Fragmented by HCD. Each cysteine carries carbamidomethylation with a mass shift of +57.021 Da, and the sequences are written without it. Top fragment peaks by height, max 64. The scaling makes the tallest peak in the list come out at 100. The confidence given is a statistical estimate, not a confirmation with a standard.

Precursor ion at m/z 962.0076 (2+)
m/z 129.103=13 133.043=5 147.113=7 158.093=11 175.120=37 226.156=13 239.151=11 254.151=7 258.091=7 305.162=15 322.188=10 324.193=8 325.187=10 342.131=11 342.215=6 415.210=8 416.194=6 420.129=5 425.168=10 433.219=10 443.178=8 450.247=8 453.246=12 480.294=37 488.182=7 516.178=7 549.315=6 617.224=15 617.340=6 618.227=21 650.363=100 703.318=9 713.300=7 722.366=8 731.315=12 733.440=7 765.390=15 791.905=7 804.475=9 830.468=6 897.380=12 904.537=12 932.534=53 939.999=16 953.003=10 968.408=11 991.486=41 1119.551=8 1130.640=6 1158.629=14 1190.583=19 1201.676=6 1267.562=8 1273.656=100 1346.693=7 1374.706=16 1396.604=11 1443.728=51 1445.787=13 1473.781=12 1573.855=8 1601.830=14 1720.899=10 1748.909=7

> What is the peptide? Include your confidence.
* (-17.03)-QLVRPGVAQPEDTVQFR (confidence 0.99)

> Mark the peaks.
158.093 → y(1)-NH3
175.120 → y(1)
254.151 → PGV internal
305.162 → y(2)-NH3
322.188 → y(2)
324.193 → b(3)
325.187 → PGVA internal
342.131 → PED internal
433.219 → y(3)-NH3
443.178 → PEDT internal
450.247 → y(3)
453.246 → PGVAQ internal
480.294 → b(4)
549.315 → y(4)
617.340 → b(6)-NH3
650.363 → y(5)
722.366 → y(13)²⁺
733.440 → b(7)
765.390 → y(6)
791.905 → y(14)-NH3²⁺
804.475 → b(8)
904.537 → a(9)
932.534 → b(9)
953.003 → p-H2O²⁺
991.486 → y(8)
1119.551 → y(9)
1130.640 → a(11)
1158.629 → b(11)
1190.583 → y(10)
1273.656 → b(12)
1374.706 → b(13)
1443.728 → y(13)
1445.787 → a(14)
1473.781 → b(14)
1601.830 → b(15)
1720.899 → a(16)
1748.909 → b(16)

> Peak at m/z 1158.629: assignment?
The ion b(11) accounts for m/z 1158.629: the first 11 residues (QLVRPGVAQPE), charge 1+.